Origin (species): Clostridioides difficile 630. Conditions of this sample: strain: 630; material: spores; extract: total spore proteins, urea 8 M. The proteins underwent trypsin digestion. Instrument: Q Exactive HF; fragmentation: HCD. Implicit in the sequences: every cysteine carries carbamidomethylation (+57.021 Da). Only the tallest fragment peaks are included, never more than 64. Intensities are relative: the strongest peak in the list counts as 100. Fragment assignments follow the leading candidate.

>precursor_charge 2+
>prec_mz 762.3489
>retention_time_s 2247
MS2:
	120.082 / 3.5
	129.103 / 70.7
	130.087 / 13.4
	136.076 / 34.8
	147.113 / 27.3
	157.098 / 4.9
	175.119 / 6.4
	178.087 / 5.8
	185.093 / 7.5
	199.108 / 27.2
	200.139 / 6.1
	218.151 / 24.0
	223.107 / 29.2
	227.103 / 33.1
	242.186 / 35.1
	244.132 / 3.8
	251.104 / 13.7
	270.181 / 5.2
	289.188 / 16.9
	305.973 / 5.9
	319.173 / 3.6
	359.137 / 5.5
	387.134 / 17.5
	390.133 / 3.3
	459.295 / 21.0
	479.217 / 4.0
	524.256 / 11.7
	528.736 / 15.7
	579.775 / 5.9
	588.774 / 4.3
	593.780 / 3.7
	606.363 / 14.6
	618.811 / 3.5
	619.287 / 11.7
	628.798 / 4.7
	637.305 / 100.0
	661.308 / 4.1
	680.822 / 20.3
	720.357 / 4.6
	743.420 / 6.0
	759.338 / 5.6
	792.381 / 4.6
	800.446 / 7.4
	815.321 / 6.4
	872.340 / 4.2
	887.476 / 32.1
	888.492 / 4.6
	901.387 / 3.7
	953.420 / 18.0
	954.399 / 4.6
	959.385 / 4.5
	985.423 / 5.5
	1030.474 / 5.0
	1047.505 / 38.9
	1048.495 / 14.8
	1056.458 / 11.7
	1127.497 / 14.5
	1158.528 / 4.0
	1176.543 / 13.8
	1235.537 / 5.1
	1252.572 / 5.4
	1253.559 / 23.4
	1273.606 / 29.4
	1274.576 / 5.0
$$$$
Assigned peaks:
- y1, 147.113
- y2, 218.151
- y3, 289.188
- y5, 459.295
- y6, 606.363
- y7, 743.420
- y8, 800.446
- y9, 887.476
- y10, 1047.505
- y10^2, 524.256
- y11, 1176.543
- y11^2, 588.774
- y12, 1273.606
- y12^2, 637.305
- y13^2, 680.822
- b2, 251.104
- y1-18, 129.103
- y1-17, 130.087
- y2-18, 200.139
- y10-17, 1030.474
- y11-18, 1158.528
- y11-18^2, 579.775
- y12-17^2, 628.798
- a2, 223.107
- int SP-28, 157.098
- int SP, 185.093
- int PE-28, 199.108
- int PE, 227.103
- int PEC, 387.134
- Imm-F, 120.082
- Imm-Y, 136.076
Plausible peptides:
- YSPECSGHFGLAAK, probability 99%
PTMs: only the fixed ones; Formula: C67H98N18O21S; Calculated mass: 1522.6875 Da; Mass error: -2.8 ppm; Share of listed intensity explained: 71%; From protein: Ribonuclease R (rnr, Q185A2); Residues: 537-550; Species: Clostridioides difficile; Observed mass: 1522.683 Da